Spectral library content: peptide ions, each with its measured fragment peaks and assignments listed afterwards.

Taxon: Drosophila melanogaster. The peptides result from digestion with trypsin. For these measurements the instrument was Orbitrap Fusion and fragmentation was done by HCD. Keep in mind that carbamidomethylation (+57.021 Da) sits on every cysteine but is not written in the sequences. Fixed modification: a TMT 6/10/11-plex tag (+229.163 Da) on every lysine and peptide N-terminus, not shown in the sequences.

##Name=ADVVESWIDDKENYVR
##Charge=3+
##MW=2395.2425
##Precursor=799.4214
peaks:
110.07: 486, 112.09: 90 = R-NH3 immonium,
120.08: 378, 136.08: 468 = Y immonium,
159.09: 732 = W immonium, 173.15: 131,
175.12: 779 = y(1), 177.10: 121,
188.16: 116, 227.97: 92,
230.17: 971 = intact tag, 258.11: 108,
273.21: 184 = a(1), 301.21: 164 = b(1),
321.13: 95, 339.14: 188,
376.28: 301, 416.23: 999 = b(2),
473.29: 93 = int(DK), 487.31: 165 = a(3),
490.32: 202, 515.30: 414 = b(3),
519.30: 685 = y(6)++, 551.29: 255 = y(4),
576.81: 599 = y(7)++, 586.38: 86 = a(4),
614.37: 466 = b(4), 653.38: 163,
715.42: 97 = a(5), 740.41: 247,
743.41: 475 = b(5), 777.39: 85,
793.42: 120 = prec-H2O+++, 806.43: 106,
812.43: 277 = b(6)-H2O, 827.42: 267 = y(11)++,
830.45: 433 = b(6), 880.47: 85,
882.48: 110, 919.44: 97,
941.48: 85 = y(13)++, 980.51: 329 = b(13)++,
988.53: 97 = a(7), 991.01: 138 = y(14)++,
994.49: 118, 998.51: 171 = b(7)-H2O,
1016.53: 147 = b(7), 1037.59: 220 = y(6),
1048.04: 123, 1062.04: 94 = b(14)++,
1084.04: 114, 1111.05: 134,
1112.56: 148, 1119.56: 365,
1152.62: 213 = y(7), 1244.63: 223 = b(9),
1267.65: 175 = y(8), 1359.66: 194 = b(10),
1370.69: 109, 1380.74: 109 = y(9),
1499.74: 96, 1566.81: 89 = y(10),
1653.84: 126 = y(11), 1782.89: 167 = y(12)
END
Confidence: very strong, 99%

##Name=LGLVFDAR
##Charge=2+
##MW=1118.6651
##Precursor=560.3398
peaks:
112.09: 17 = R-NH3 immonium, 112.26: 16,
114.07: 25, 115.09: 23,
119.63: 17, 120.08: 50 = F immonium,
123.29: 16, 136.08: 18,
141.07: 18, 141.10: 19,
158.09: 54 = y(1)-NH3, 173.06: 28,
173.15: 20, 175.12: 142 = y(1),
176.16: 19, 185.09: 129,
186.09: 49, 188.16: 28,
213.09: 279, 215.14: 23,
227.96: 114, 229.13: 48 = y(2)-NH3,
230.17: 192 = intact tag, 245.53: 16,
246.14: 36, 246.16: 618 = y(2),
269.12: 37, 270.11: 46,
283.10: 19, 287.13: 72,
289.21: 37, 301.11: 28,
311.10: 22, 315.26: 39 = a(1),
317.20: 216, 343.25: 41 = b(1),
380.16: 60, 398.17: 87,
400.28: 59 = b(2), 452.27: 72,
462.25: 31, 462.91: 17,
480.27: 248, 485.36: 42 = a(3),
513.36: 179 = b(3), 581.31: 381,
584.43: 23 = a(4), 608.33: 17,
609.31: 999, 612.43: 120 = b(4),
676.39: 18, 687.15: 18,
693.91: 18, 694.40: 107,
722.39: 187, 759.50: 32 = b(5),
777.42: 61 = y(7), 874.52: 157 = b(6),
890.51: 38, 934.48: 32,
939.79: 19, 961.54: 79,
964.56: 39, 1081.60: 20
END
Confidence: very strong, 99%

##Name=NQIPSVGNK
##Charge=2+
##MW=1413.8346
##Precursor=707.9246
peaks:
110.07: 15, 173.15: 24,
175.16: 17, 176.16: 39,
185.09: 12 = int(PS), 186.15: 23,
188.16: 41, 214.15: 12,
229.17: 16, 230.17: 496 = intact tag,
247.20: 14, 273.21: 16,
313.24: 15, 314.15: 18,
316.22: 52 = a(1), 318.15: 14,
330.27: 12, 344.21: 260 = b(1),
358.23: 14, 361.24: 72,
376.28: 116 = y(1), 389.21: 15,
415.75: 17 = y(6)++, 444.28: 267 = a(2),
455.22: 12 = int(PSVGN), 472.27: 939 = b(2),
490.32: 59 = y(2), 540.33: 42,
547.34: 255 = y(3), 557.36: 258 = a(3),
568.33: 23 = b(3)-NH3, 585.36: 431 = b(3),
601.33: 12, 646.41: 95 = y(4),
672.37: 54, 675.38: 16,
676.37: 35, 682.41: 17 = b(4),
698.92: 17 = prec-H2O++, 699.41: 90 = prec-NH3++,
733.44: 92 = y(5), 741.44: 12 = a(5),
751.43: 13 = b(5)-H2O, 769.44: 55 = b(5),
812.48: 48 = y(6)-H2O, 813.47: 48 = y(6)-NH3,
830.49: 999 = y(6), 840.51: 36 = a(6),
850.50: 16 = b(6)-H2O, 868.51: 47 = b(6),
925.53: 18 = b(7), 943.58: 94 = y(7),
953.56: 20, 1039.57: 20 = b(8),
1040.55: 19, 1054.61: 22 = y(8)-NH3,
1057.58: 31, 1071.63: 28 = y(8),
1185.68: 30, 1239.69: 34,
1243.69: 20, 1256.71: 102,
1259.72: 38, 1260.72: 83
END
Confidence: very strong, 99%

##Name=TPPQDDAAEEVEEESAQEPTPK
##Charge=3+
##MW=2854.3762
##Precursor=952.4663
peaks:
110.07: 47, 171.11: 68 = int(PT-CO),
175.12: 111, 199.11: 39 = int(PT),
200.10: 93 = int(AQ), 201.09: 88 = int(AE),
213.09: 46, 224.10: 46,
227.96: 74, 227.97: 62,
229.12: 78 = int(EV), 230.17: 252 = intact tag,
234.14: 53, 237.17: 55 = y(2)++,
240.10: 43 = int(QE-H2O), 241.08: 233 = int(EE-H2O),
258.11: 67 = int(QE), 259.09: 200 = int(EE),
263.16: 40, 271.68: 40,
310.10: 54, 327.19: 57,
330.13: 56 = int(AEE), 331.22: 233 = b(1),
376.27: 154 = y(1), 438.20: 47 = int(PPQD),
442.22: 170, 473.33: 999 = y(2),
477.74: 360, 504.24: 47,
513.26: 148, 553.22: 72 = int(PPQDD),
574.38: 85 = y(3), 578.28: 39,
584.36: 78, 610.33: 79,
627.40: 53, 651.83: 40,
653.38: 73 = b(4), 667.44: 65,
671.43: 725 = y(4), 689.91: 55,
695.30: 57, 717.33: 39,
768.41: 76 = b(5), 782.46: 94 = y(5)-H2O,
800.47: 87 = y(5), 883.44: 200 = b(6),
911.51: 46 = y(6)-NH3, 920.98: 107,
928.53: 69 = y(6), 944.45: 57,
954.47: 223 = b(7), 1025.51: 178 = b(8),
1052.46: 54, 1095.60: 50,
1154.55: 109 = b(9), 1155.55: 112 = b(9) isotope,
1255.61: 45, 1283.59: 206 = b(10),
1382.66: 92 = b(11), 1418.68: 44,
1512.71: 42, 2132.76: 40
END
Confidence: very strong, 99%

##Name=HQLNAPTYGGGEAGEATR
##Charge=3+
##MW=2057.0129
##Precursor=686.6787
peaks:
110.07: 244 = H immonium, 111.79: 63,
119.05: 62, 136.08: 608 = Y immonium,
158.09: 81 = y(1)-NH3, 171.11: 248 = int(PT-CO),
173.09: 78 = int(AT), 175.12: 334 = y(1),
179.68: 64, 181.10: 176 = int(PT-H2O),
187.07: 64 = int(GE), 188.16: 63,
192.63: 77, 199.11: 74 = int(PT),
225.10: 92, 227.96: 144,
227.97: 137, 230.17: 568 = intact tag,
234.15: 88, 238.08: 76,
248.15: 466 = b(2)++, 258.11: 91 = int(GEA),
259.14: 90 = y(2)-NH3, 290.69: 244,
301.11: 79 = int(GGGE), 304.69: 137 = b(3)++,
306.12: 62, 316.22: 75,
339.16: 77, 339.20: 292,
339.23: 146 = a(1), 347.20: 173 = y(3),
353.20: 141 = b(4)-NH3++, 361.71: 788 = b(4)++,
367.23: 588 = b(1), 374.72: 112,
376.28: 196, 388.72: 72 = b(5)-NH3++,
397.23: 446 = b(5)++, 464.77: 67,
472.27: 155, 478.76: 63,
487.27: 138 = b(7)-H2O++, 495.29: 653 = b(2),
533.27: 246 = y(5), 573.32: 123,
580.38: 117 = a(3), 585.36: 164,
604.30: 323 = y(6), 608.37: 355 = b(3),
658.41: 83, 722.41: 876 = b(4),
765.46: 232 = a(5), 790.37: 168 = y(8),
793.45: 555 = b(5), 847.39: 314 = y(9),
904.41: 999 = y(10), 973.54: 83 = b(7)-H2O,
1029.46: 132, 1067.47: 615 = y(11),
1168.52: 294 = y(12), 1178.50: 106,
1265.57: 256 = y(13), 2071.07: 65
END
Confidence: very strong, 99%